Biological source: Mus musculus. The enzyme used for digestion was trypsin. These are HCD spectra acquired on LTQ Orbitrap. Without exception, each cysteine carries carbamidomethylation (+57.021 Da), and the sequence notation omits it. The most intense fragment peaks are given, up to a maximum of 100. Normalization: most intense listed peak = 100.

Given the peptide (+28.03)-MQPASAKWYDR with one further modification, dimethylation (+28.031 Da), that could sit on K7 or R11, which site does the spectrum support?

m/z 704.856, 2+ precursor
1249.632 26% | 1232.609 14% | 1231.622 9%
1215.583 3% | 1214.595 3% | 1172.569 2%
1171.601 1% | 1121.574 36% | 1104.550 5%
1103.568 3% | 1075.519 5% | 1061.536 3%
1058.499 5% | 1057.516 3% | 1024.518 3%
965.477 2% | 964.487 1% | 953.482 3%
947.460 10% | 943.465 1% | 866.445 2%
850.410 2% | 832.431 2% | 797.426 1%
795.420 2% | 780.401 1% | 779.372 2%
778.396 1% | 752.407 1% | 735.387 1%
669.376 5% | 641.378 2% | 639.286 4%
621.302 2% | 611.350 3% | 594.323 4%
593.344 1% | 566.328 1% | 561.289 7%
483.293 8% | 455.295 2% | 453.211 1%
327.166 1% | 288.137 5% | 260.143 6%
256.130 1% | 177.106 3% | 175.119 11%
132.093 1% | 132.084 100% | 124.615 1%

With the modification on K7 there is a fit to y1 at 175.119, y3 at 453.211 and y4 at 639.286; with it on R11 there is not. Assigned site K7: (+28.03)-MQPASAK(+28.03)WYDR.

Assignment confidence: 90%
Marked peaks:
y1	175.119
y3	453.211
y4	639.286
y5	795.420
y6	866.445
y7	953.482
y8	1024.518
y9	1121.574
y9²⁺	561.289
y10	1249.632
b2	288.137
y5-NH3	778.396
y9-H2O	1103.568
y9-NH3	1104.550
y10-H2O	1231.622
y10-NH3	1232.609
b7-H2O	752.407
a1	132.084
a2	260.143
int(PAS)	256.130
int(PASA)	327.166
int(PASAK(+28.03))	483.293
int(K(+28.03)WYD)	621.302
int(PASAK(+28.03)W)	669.376